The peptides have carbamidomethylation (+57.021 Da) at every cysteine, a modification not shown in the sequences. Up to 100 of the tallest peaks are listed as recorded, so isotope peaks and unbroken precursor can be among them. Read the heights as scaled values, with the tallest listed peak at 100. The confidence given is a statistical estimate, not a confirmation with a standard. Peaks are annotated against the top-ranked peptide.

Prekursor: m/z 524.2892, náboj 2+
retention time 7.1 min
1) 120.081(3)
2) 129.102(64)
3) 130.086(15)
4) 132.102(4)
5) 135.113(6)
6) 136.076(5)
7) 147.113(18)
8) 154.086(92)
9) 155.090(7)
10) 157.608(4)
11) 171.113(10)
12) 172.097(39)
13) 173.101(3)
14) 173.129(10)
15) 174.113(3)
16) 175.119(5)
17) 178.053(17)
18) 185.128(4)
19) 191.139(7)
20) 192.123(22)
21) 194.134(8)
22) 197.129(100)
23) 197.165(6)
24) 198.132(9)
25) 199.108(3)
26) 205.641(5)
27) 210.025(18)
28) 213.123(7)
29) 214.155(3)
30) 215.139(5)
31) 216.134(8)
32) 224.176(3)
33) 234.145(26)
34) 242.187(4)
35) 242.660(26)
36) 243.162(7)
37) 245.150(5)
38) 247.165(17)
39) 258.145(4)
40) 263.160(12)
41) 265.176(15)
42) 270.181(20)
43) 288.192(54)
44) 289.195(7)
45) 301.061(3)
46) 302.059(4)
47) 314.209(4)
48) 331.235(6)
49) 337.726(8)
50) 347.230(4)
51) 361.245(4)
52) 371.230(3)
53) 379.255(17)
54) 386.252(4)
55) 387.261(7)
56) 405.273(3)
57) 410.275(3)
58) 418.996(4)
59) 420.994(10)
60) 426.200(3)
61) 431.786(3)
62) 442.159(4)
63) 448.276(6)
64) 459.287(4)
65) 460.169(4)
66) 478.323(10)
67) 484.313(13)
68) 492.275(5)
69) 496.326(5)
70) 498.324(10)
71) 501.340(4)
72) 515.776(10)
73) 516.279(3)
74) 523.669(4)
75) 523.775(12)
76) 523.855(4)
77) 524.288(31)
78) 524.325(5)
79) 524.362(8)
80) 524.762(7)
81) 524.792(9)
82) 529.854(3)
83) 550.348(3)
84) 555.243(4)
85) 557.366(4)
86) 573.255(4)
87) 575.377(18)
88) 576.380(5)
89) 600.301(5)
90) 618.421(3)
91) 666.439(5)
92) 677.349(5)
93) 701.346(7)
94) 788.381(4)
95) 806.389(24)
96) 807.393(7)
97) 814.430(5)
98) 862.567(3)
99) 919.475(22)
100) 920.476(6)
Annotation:
mz,ion
147.113,y1
234.145,y2
347.230,y3
448.276,y4
677.349,y6
806.389,y7
919.475,y8
242.187,b2
371.230,b3
600.301,b5
701.346,b6
814.430,b7
129.102,y1-H2O
130.086,y1-NH3
216.134,y2-H2O
788.381,y7-H2O
224.176,b2-H2O
515.776,p-NH3++
524.288,p++
516.279,p-NH3++ isotope
807.393,y7 isotope
920.476,y8 isotope
Proposed peptides: {"KLENDTISK": "99%"}
Molecular formula: C44H78N12O17
Theoretical neutral mass: 1046.5608 Da
Precursor mass error: +2.9 ppm
Intensity explained: 26%
Backbone bonds with an ion: 7 of 8
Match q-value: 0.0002

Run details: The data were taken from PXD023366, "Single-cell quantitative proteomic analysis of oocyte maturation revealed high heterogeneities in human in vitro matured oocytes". The analysed material came from Homo sapiens. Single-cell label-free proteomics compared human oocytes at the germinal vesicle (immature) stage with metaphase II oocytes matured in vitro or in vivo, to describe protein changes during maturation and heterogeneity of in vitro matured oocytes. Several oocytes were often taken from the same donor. Recorded for this sample: material: oocyte (single cell); time: metaphase II; treatment: in vitro maturation. The protein sample was treated with trypsin for digestion. For these measurements the instrument was Q Exactive HF and fragmentation was done by HCD.